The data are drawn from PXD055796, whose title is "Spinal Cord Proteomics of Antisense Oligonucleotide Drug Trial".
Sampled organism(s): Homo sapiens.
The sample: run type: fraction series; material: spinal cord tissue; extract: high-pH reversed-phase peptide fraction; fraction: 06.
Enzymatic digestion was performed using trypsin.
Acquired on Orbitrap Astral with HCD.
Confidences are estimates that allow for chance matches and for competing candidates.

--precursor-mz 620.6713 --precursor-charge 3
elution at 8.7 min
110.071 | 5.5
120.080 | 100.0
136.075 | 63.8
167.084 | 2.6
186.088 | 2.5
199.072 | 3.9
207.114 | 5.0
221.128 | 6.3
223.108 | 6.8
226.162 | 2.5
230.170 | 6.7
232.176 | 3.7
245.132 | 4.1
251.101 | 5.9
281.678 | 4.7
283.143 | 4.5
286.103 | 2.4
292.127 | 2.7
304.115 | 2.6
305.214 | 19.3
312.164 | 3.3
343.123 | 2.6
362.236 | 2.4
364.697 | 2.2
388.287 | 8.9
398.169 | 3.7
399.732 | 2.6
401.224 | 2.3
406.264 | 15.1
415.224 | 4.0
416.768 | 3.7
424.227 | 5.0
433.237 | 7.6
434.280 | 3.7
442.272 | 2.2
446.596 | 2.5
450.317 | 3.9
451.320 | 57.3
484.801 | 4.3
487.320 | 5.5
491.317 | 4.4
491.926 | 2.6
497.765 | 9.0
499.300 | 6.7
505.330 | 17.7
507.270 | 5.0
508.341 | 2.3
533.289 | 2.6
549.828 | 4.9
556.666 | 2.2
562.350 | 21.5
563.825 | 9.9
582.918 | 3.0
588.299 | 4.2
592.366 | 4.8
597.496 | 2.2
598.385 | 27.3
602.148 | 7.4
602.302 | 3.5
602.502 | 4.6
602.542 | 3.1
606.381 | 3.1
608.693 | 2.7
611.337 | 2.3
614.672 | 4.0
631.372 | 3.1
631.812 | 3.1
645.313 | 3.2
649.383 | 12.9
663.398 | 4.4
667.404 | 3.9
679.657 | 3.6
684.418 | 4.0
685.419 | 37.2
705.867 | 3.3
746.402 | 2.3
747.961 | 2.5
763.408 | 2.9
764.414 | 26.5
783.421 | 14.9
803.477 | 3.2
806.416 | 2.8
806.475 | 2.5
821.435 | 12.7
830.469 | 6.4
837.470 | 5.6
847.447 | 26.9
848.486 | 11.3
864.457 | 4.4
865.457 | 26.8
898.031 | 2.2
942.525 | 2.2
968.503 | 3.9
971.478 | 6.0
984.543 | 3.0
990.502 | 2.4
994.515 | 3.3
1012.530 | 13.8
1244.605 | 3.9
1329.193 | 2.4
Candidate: (tmtpro)-TVGSDTFYSFK(tmtpro) [firm]
Modified residues: a TMTpro tag on the N-terminus and a TMTpro tag on K11
Elemental formula: C74[13C]14H132N14[15N]4O25
Monoisotopic mass: 1858.9962 Da
Mass error: -2.2 ppm
Bonds covered: 10 of 10
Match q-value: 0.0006
Source protein: Kininogen-1 (KNG1, P01042)
Protein positions: 65-75
Taxon: Homo sapiens
Measured neutral mass: 1858.992 Da
Order taken from the database: none
Assignments:
  451.320 y1
  226.162 y1²⁺
  598.385 y2
  685.419 y3
  848.486 y4
  406.264 b1
  505.330 b2
  562.350 b3
  649.383 b4
  764.414 b5
  865.457 b6
  1012.530 b7
  667.404 y3-H2O
  830.469 y4-H2O
  487.320 b2-H2O
  631.372 b4-H2O
  746.402 b5-H2O
  847.447 b6-H2O
  994.515 b7-H2O
  1244.605 b9-H2O
  614.672 parent-H2O³⁺
  223.108 int. YS-CO
  251.101 int. YS
  286.103 int. SDT-H2O
  304.115 int. SDT
  398.169 int. FYS
  120.080 immonium F
  136.075 immonium Y
  305.214 tag ion